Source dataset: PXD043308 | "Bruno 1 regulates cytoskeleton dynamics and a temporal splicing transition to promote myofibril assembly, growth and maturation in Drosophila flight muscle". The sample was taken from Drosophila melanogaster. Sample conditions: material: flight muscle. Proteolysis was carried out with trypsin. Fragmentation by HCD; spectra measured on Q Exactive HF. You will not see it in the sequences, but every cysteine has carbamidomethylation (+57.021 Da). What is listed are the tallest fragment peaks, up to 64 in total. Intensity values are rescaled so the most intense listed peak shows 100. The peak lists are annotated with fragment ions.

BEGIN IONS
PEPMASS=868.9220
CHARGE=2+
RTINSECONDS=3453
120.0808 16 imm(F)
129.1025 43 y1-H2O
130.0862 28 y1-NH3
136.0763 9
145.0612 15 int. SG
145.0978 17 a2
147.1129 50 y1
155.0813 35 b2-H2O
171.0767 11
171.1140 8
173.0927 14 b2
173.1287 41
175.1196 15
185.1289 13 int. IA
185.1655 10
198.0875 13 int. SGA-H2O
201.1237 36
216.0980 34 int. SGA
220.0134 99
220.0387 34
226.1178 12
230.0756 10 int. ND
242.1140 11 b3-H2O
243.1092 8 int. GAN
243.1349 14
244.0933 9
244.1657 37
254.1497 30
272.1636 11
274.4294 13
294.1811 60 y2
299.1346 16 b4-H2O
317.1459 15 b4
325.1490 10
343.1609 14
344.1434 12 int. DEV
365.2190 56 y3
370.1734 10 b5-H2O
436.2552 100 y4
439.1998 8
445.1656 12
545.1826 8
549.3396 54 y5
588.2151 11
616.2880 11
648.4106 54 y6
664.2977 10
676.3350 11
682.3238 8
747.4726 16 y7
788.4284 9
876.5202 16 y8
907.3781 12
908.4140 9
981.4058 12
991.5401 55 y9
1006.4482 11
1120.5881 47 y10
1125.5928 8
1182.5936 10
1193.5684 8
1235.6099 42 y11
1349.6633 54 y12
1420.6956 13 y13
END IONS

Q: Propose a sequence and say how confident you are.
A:
* ATSGANDEDEVVIAAFK - very high

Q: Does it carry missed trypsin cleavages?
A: No missed cleavages.